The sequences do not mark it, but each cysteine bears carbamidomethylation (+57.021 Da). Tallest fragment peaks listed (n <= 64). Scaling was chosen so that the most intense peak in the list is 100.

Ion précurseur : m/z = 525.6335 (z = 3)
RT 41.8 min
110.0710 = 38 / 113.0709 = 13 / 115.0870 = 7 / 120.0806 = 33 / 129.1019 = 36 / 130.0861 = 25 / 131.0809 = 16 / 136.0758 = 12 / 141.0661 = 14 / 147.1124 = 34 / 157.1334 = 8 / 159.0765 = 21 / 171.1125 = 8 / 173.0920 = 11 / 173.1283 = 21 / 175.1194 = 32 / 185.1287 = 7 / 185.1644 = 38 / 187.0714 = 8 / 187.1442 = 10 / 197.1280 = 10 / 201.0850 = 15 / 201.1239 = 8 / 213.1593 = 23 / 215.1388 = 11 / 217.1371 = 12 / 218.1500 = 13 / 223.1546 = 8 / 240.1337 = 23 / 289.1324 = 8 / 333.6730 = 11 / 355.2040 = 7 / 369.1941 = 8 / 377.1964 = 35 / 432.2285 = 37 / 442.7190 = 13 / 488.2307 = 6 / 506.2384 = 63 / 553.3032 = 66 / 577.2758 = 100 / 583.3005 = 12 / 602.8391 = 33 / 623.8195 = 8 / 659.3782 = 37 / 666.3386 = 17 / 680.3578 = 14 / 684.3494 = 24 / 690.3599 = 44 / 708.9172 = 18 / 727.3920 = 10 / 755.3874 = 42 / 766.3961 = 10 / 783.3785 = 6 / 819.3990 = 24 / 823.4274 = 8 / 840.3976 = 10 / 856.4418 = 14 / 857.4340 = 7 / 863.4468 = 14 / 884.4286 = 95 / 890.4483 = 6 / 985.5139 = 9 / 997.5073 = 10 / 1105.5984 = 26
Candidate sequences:
1) GTVIVPFRTVEGTAK | probable
Modified residues: none; Chemical formula: C71H119N19O21; Matched intensity: 30%; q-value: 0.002; Order taken from the database: G1-T2, P6-T13
Explained peaks:
- y1, 147.11
- y2, 218.15
- y10, 1105.60
- y10 2+, 553.30
- y11 2+, 602.84
- y12 2+, 659.38
- y13 2+, 708.92
- b2, 159.08
- y1-H2O, 129.10
- y1-NH3, 130.09
- y2-NH3, 201.12
- y5-NH3, 488.23
- b2-H2O, 141.07
- b3-H2O, 240.13
- a2, 131.08
- immonium F, 120.08
Probably co-isolated: TPRPMTAELAEAMR (3+, m/z 525.26): y1 175.12, y3 377.20, y4 506.24, y5 577.28, b5 583.30, b6 684.35, y6 690.36, b7 755.39, y7 819.40, b8 884.43, b9 997.51

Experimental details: The study's record names Homo sapiens and Mus musculus. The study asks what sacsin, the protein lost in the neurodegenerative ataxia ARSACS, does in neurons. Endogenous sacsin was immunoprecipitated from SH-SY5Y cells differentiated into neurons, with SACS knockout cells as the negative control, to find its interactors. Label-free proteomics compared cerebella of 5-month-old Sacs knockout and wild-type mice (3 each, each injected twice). Sample details: strain: C57BL/6; material: cerebellum; genotype: wild type; extract: whole tissue lysate (8 M urea); method: Orbitrap Exploris 480. The protein sample was treated with trypsin for digestion. Fragmentation by HCD.